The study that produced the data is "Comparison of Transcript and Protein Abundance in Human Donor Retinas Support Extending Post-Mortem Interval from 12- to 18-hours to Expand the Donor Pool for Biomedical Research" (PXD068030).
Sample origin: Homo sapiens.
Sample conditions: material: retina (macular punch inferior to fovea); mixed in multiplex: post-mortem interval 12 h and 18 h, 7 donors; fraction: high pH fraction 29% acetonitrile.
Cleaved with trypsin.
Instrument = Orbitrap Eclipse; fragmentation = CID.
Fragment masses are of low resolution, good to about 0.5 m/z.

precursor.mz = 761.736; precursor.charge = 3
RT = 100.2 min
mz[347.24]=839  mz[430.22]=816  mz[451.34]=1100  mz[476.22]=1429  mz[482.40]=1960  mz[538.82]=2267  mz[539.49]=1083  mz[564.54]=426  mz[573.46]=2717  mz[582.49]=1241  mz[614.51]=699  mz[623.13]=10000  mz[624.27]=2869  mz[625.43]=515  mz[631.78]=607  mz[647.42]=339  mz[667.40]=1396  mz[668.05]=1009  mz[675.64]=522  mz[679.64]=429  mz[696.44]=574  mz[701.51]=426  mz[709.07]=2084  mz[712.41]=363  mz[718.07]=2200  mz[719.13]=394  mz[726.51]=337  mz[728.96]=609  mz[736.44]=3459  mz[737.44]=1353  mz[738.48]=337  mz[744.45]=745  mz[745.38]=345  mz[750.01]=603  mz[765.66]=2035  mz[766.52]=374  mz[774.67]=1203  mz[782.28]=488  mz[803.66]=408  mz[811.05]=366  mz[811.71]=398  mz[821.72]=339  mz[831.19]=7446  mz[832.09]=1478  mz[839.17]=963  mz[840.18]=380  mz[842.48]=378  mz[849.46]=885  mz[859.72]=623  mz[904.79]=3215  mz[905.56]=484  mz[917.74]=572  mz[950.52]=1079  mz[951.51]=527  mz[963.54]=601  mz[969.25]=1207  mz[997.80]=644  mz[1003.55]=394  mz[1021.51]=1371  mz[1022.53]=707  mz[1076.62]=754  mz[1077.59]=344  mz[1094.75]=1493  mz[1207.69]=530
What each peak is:
347.24 → y3 +GDR
476.22 → y4 +E
623.13 → y5 +F
736.44 → y6 +L
849.46 → y7 +L
950.52 → y8 +T
1021.51 → y9 +A
1207.69 → y11 +SV
963.54 → b6
482.40 → b6++
1076.62 → b7 +L
538.82 → b7++
582.49 → b8++ +S
667.40 → b10++ +VA
718.07 → b11++ +T
774.67 → b12++ +L
831.19 → b13++ +L
904.79 → b14++ +F
969.25 → b15++ +E
1003.55 → y9-H2O
709.07 → b11-H2O++
765.66 → b12-H2O++
737.44 → y6 M+1
951.51 → y8 M+1
1022.53 → y9 M+1
1077.59 → b7 M+1
Ranked matches:
#1 [TMTpro]-GFDPNQLSVATLLFEGDR | secure
PTMs: a TMTpro tag on the N-terminus | Molecular formula: C96[13C]7H160N24[15N]2O32 | Calculated monoisotopic mass: 2282.1868 Da | Intensity explained: 65% | Taxon: Homo sapiens | Measured neutral mass: 2282.186 Da | Order taken from the database: G1-Q6, G16-R18